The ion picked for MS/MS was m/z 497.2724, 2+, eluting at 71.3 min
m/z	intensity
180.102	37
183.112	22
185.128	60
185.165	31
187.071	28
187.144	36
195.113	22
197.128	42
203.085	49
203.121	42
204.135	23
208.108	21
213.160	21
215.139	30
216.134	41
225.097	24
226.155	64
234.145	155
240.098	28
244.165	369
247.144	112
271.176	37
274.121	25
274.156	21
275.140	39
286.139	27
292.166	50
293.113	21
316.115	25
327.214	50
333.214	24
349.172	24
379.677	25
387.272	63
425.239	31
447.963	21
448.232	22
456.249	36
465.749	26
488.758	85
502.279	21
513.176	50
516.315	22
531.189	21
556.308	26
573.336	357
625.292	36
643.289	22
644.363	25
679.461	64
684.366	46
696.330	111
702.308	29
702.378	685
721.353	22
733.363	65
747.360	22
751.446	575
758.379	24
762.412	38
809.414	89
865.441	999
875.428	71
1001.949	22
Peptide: KYEGEVIR
Posterior probability: 0.99
Mods: none
Monoisotopic mass: 992.5291 Da
Matched intensity: 48%
Bond coverage: 5 of 7
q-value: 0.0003
From protein: Large ribosomal subunit protein uL6 (rplF, Q8KAI6)
Position in protein: 163-170
Taxon: Chlorobaculum tepidum
Precursor neutral mass: 992.530 Da
Cleavage: one end was not made by the enzyme
Peaks accounted for:
internal VI-CO	185.165
internal EG	187.071
internal VI	213.160
y2-NH3	271.176
b2-H2O	274.156
b2-NH3	275.140
internal GEV	286.139
b2	292.166
internal YE	293.113
internal EGE	316.115
y3	387.272
precursor-NH3²⁺	488.758
y4	516.315
y5-NH3	556.308
y5	573.336
y6-H2O	684.366
y6	702.378
y7	865.441

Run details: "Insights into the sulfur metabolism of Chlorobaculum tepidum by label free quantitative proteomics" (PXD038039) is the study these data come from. Organism of origin: Chlorobaculum tepidum TLS. Sample conditions: material: whole cell lysate; time: 40 hours post incubation. enzyme=trypsin. Fragmentation was carried out by HCD.